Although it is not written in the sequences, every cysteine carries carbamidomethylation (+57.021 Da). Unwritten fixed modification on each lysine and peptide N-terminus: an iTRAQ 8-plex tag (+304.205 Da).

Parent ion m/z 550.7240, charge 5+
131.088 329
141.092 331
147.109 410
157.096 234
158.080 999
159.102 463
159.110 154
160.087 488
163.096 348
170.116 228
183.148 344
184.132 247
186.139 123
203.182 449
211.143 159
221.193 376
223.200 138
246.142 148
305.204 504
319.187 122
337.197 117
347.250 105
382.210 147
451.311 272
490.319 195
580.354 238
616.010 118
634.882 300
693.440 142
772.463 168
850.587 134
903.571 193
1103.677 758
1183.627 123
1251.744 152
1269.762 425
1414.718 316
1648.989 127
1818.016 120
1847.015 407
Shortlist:
* LKECCDKPLLEK | 0.99
Theoretical neutral mass: 2748.5953 Da | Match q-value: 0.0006 | Protein: Albumin (ALB, P02769) | Observed mass: 2748.584 Da | Residues the ladder does not order: L1-K2, C4-D6, P8-L9
Marked peaks:
451.311  y1
490.319  b3^2
580.354  y2
693.440  y3
850.587  b2
903.571  y5
1414.718  b6
1847.015  b7

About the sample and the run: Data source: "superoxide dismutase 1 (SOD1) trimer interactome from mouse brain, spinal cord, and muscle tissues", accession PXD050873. Sample organism: Mus musculus. The digesting enzyme was trypsin. The peptides were measured on 5800 TOF/TOF.